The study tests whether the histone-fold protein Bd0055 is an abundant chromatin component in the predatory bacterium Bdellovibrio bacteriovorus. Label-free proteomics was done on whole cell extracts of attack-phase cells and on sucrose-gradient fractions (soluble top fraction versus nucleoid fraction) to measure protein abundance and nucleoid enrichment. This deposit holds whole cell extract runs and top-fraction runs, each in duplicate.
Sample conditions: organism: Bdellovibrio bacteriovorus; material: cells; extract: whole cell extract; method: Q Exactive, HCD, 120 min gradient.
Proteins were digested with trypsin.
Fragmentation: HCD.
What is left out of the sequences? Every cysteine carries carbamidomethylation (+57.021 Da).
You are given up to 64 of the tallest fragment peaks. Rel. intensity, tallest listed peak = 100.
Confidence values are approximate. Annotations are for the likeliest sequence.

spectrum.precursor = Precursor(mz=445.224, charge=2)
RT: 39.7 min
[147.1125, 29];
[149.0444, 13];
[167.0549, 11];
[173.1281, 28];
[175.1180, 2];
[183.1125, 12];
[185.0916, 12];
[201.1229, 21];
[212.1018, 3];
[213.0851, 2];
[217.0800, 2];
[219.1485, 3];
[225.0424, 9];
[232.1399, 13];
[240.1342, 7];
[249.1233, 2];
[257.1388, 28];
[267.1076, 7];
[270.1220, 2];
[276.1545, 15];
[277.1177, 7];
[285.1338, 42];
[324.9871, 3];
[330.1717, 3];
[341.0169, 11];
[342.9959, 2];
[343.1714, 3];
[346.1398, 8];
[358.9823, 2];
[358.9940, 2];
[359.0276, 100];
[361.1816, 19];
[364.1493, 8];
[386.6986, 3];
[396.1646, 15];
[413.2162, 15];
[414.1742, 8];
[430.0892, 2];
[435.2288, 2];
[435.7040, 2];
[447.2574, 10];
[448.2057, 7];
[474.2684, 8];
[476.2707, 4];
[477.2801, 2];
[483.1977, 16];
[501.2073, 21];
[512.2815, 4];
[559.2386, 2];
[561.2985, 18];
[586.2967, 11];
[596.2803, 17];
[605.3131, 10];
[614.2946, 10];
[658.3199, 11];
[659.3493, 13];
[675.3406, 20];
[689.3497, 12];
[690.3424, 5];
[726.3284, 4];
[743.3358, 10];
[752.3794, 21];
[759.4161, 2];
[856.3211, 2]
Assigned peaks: y1+ at 147.1125 | y2+ at 276.1545 | y4+ at 476.2707 | y5+ at 605.3131 | y6+ at 752.3794 | b2+ at 285.1338 | b3+ at 414.1742 | b4+ at 501.2073 | b5+ at 614.2946 | b6+ at 743.3358 | b3-H2O+ at 396.1646 | b4-H2O+ at 483.1977 | b5-H2O+ at 596.2803 | a2+ at 257.1388 | a5+ at 586.2967 | internal FES-H2O at 346.1398 | internal FES at 364.1493
Best candidate: HFESIEK
Estimated confidence: 99%
Modified residues: none; Protein match: Dipeptidyl anminopeptidase (Bd2519, Q6MK90); Protein positions: 314-320; Order taken from the database: none
Apparently also in the isolation window: DPNSIEGR/2 at m/z 444.21, with y1+ at 175.1180 | b2+ at 213.0851 | y2+ at 232.1399 | y3+ at 361.1816 | y4+ at 474.2684 | y5+ at 561.2985 | y6+ at 675.3406